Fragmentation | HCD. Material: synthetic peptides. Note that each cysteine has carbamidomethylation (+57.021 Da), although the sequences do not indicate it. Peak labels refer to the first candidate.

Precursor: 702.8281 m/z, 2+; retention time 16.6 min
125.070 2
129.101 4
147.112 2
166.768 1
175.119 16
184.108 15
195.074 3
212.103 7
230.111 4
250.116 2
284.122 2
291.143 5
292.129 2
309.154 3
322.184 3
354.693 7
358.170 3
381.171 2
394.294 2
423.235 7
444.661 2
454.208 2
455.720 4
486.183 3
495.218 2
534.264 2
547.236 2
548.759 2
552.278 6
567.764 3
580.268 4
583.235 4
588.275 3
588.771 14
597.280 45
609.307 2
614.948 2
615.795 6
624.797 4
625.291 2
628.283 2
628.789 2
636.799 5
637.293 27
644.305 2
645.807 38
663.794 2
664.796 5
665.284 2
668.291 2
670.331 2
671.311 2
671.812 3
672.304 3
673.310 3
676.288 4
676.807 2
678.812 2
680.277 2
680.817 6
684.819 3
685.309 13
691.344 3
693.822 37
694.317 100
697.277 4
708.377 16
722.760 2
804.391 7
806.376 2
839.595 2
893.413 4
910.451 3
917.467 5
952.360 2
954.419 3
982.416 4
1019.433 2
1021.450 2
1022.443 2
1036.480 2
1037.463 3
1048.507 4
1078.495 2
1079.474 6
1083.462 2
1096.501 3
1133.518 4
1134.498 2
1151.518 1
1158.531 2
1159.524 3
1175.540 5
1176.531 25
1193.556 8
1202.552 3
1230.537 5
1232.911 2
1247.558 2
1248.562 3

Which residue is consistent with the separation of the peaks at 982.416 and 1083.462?
Gap: 101.046 | Match: threonine (T) | Residue mass: 101.048

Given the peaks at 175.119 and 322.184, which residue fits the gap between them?
The separation is 147.065, consistent with phenylalanine (F) at residue mass 147.068.

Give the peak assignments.
175.12 y1 +R, 322.18 y2 +F, 423.24 y3 +T, 552.28 y4 +E, 708.38 y5 +R, 455.72 y7^2+ +SD, 1096.50 y9 +GE, 548.76 y9^2+, 1193.56 y10 +P, 597.28 y10^2+, 645.81 y11^2+ +P, 212.10 b2 +NP, 309.15 b3 +P, 495.22 b5 +GE, 697.28 b7 +SD, 982.42 b9 +RE, 1083.46 b10 +T, 1230.54 b11 +F, 534.26 y4-18, 691.34 y5-17, 806.38 y6-17, 893.41 y7-17, 1022.44 y8-17, 1078.50 y9-18, 1079.47 y9-17, 1175.54 y10-18, 1176.53 y10-17, 588.28 y10-18^2+, 588.77 y10-17^2+, 636.80 y11-18^2+, 637.29 y11-17^2+, 195.07 b2-17, 291.14 b3-18, 292.13 b3-17, 184.11 a2, 693.82 p-18^2+, 694.32 p-17^2+, 284.12 int PGE, 486.18 int PGESD, 583.24 int PPGESD

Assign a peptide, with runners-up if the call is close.
NPPGESDRETFR
Certainty: 0.99

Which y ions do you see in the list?
y1, y2, y3, y4, y5, y7, y9, y10 and y11.

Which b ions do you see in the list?
b2, b3, b5, b7, b9, b10 and b11.

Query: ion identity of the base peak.
m/z 694.317 corresponds to p-17^2+, i.e. the whole peptide after loss of ammonia.

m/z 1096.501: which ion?
Assignment for m/z 1096.501: y9, i.e. the last 9 residues (GESDRETFR), charge 1+.